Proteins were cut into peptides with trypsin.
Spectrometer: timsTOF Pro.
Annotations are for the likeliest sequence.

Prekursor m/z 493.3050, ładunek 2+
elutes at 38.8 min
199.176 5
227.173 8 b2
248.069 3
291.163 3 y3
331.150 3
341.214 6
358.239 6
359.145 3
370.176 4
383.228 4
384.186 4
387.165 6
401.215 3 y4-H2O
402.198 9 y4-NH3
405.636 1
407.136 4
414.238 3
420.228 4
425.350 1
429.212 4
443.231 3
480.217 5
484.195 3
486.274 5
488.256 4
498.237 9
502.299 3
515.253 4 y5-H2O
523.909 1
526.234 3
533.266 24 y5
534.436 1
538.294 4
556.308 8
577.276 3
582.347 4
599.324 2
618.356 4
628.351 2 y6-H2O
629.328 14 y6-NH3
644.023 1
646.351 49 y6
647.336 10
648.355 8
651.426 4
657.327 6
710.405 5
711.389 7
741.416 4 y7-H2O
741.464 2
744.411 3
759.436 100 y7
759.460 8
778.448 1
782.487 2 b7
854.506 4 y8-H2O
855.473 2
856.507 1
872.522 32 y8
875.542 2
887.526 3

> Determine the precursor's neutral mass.
Applying (m/z − 1.00728) × 2 yields 984.595 Da.

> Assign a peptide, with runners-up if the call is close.
ILIINQSGK
Estimated confidence: very high

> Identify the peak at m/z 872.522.
The ion at m/z 872.522 is y8, corresponding to the last 8 residues (LIINQSGK), charge 1+.

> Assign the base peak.
The signal at m/z 759.436 corresponds to y7, namely the last 7 residues (IINQSGK), charge 1+.

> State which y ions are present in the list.
y3, y5, y6, y7 and y8.

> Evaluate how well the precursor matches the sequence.
The m/z should be 493.3057 in theory, so the error is -1.4 ppm.